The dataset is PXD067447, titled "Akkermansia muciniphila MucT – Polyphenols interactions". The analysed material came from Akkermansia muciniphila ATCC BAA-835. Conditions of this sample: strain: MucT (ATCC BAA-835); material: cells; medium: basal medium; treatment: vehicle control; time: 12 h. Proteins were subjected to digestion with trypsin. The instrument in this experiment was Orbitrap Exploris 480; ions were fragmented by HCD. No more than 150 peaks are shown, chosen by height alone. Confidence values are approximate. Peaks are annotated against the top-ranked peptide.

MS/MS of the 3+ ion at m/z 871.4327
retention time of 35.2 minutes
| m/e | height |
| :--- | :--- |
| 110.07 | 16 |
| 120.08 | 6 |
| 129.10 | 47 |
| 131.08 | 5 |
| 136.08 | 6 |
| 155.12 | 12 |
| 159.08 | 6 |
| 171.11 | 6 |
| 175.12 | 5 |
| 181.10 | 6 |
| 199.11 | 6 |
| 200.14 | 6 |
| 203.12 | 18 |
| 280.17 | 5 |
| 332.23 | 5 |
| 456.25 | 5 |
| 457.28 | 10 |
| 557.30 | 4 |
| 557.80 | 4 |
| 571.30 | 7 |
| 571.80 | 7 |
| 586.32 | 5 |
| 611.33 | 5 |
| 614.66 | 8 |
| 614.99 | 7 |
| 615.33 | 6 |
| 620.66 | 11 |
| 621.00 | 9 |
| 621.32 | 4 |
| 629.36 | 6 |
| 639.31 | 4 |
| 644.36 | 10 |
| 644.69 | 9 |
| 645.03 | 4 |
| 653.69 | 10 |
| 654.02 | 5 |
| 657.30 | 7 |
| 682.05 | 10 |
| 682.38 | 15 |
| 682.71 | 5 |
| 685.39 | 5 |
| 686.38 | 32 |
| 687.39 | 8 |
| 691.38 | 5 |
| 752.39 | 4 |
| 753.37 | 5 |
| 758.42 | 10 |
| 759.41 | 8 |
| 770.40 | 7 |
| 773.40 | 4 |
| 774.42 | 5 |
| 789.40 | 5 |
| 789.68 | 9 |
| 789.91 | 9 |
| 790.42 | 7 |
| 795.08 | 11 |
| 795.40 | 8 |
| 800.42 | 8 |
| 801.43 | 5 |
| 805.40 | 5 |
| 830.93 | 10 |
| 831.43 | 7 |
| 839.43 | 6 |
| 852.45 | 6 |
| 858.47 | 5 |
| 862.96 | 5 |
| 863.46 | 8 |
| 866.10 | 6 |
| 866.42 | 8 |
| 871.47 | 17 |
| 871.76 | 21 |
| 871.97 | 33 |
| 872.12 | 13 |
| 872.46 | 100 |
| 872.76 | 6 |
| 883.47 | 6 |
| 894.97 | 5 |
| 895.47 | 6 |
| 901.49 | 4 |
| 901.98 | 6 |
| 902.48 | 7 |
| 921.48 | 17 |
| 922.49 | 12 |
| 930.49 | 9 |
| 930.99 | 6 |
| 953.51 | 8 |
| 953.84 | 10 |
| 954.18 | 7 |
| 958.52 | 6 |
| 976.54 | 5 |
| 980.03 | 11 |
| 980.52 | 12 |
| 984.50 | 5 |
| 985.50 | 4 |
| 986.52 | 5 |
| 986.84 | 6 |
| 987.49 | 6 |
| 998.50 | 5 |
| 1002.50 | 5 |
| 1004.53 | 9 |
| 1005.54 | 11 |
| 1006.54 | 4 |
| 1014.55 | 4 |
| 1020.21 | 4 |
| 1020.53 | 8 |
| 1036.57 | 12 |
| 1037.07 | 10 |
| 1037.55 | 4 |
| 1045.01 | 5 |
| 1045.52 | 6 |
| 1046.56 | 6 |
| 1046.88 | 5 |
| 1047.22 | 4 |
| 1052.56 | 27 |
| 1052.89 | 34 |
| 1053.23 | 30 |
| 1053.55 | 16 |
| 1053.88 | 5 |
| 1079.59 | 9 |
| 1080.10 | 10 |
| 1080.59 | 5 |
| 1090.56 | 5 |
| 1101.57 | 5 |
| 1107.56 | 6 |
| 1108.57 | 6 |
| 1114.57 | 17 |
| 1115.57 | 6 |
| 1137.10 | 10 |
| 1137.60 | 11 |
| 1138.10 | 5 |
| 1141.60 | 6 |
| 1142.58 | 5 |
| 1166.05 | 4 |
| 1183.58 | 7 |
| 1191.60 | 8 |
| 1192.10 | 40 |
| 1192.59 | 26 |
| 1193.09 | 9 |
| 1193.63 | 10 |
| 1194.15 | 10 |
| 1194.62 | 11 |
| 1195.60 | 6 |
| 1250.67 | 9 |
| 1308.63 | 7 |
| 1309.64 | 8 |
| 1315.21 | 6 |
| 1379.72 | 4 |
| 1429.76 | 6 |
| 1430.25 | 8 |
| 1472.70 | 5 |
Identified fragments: 203.12 [a(2)], 921.48 [y(7)], 110.07 [imm. H], 922.49 [y(7) M+1], 1005.54 [b(8) M+1], 758.42 [y(6)], 1004.53 [b(8)], 1309.64 [y(10) M+1], 1191.60 [y(18) 2+], 1308.63 [y(10)], 571.80 [b(9) 2+ M+1], 571.30 [b(9) 2+], 136.08 [imm. Y], 1108.57 [y(8) M+1], 1107.56 [y(8)], 1141.60 [b(9)], 120.08 [imm. F], 986.52 [b(8)-H2O], 175.12 [y(1)], 976.54 [a(8)], 753.37 [b(12) 2+], 1006.54 [b(8) M+2]
Potential peptides:
#1 VMPYRPFIHYNSWYELNINR | 0.90
Modified residues: none
Calculated mass: 2611.2794 Da
Error: -1.2 ppm
Taxon: Akkermansia muciniphila
Neutral mass: 2611.276 Da
Stretches of unproven order: V1-M2, P3-I8, N11-S12, E15-N19